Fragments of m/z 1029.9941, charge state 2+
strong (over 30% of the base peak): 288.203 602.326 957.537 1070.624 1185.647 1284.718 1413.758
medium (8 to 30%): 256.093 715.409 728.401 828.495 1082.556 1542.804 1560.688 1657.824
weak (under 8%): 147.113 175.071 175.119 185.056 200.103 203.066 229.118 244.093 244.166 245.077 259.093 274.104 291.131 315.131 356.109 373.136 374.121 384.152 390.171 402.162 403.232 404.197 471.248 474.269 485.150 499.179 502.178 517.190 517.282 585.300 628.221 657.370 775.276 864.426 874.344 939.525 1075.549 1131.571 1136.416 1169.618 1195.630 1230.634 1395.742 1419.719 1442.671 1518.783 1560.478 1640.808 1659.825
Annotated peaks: 175.071 a2, 175.119 y1, 185.056 b2-H2O, 200.103 internal-AQ, 203.066 b2, 229.118 internal-EV, 244.093 internal-QD, 245.077 internal-DE, 256.093 b3-H2O, 259.093 internal-EE, 274.104 b3, 288.203 y2, 315.131 internal-AQD, 356.109 internal-DEE-H2O, 373.136 internal-QDE, 374.121 internal-DEE, 384.152 b4-H2O, 402.162 b4, 403.232 y3, 471.248 internal-DIEL, 474.269 y4, 499.179 b5-H2O, 502.178 internal-QDEE, 517.190 b5, 585.300 y5-NH3, 602.326 y5, 628.221 b6-H2O, 715.409 y6, 775.276 b7, 828.495 y7, 874.344 b8, 939.525 y8-H2O, 957.537 y8, 1070.624 y9, 1185.647 y10, 1284.718 y11, 1395.742 y12-H2O, 1413.758 y12, 1542.804 y13, 1640.808 y14-NH3, 1657.824 y14
Proposed peptides:
#1 DSAQDEEVDIELIQADLR [firm, 99%]
Chemical formula: C85H139N23O36
Theoretical neutral mass: 2057.9753 Da
Bonds covered: 16 of 17
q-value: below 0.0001
Measured neutral mass: 2057.974 Da
Residues the ladder does not order: D1-S2

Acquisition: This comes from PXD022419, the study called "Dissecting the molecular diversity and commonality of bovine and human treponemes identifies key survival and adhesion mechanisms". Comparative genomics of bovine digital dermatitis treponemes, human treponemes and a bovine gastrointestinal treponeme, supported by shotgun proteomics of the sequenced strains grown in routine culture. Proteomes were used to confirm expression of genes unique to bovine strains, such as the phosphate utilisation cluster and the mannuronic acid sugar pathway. Sample details: organism: Treponema phagedenis; material: cell pellet. The peptides come from proteins digested with trypsin. Spectra from Q Exactive.